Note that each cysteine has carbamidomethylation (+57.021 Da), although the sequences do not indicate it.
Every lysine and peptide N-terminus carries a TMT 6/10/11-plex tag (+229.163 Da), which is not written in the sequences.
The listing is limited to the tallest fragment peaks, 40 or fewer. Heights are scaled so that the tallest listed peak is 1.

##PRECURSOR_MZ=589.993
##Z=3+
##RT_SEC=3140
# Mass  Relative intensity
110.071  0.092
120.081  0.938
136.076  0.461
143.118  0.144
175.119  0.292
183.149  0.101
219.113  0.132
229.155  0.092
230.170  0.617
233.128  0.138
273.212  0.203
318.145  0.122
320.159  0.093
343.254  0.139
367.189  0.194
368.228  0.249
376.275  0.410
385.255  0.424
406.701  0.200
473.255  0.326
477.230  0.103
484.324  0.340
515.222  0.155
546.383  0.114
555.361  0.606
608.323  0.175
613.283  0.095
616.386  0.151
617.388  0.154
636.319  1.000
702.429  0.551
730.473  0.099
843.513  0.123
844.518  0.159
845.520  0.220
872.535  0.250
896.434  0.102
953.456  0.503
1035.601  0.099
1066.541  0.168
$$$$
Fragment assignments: y1 at 175.119, y3 at 385.255, y4 at 484.324, y5 at 555.361, y6 at 702.429, y8 at 872.535, y9 at 1035.601, b2 at 473.255, b3 at 636.319, b5 at 896.434, b6 at 953.456, b7 at 1066.541, y3-NH3 at 368.228, a3 at 608.323, internal FA at 219.113, internal PYG at 318.145, imm(F) at 120.081, imm(Y) at 136.076, tag ion at 230.170
Suggested sequence: ENYPYGLFAVPLR
Conf.: secure, 99%
Not ruled out: nothing close
PTMs: only the fixed ones
Monoisotopic mass: 1766.9558 Da
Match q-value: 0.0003

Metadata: Sample from Oceanidesulfovibrio marinus. Experimental condition: run type: fraction series; strain: CS1; material: cells. Enzymatic digestion was performed using trypsin. Run on Q Exactive Plus, fragmented with HCD.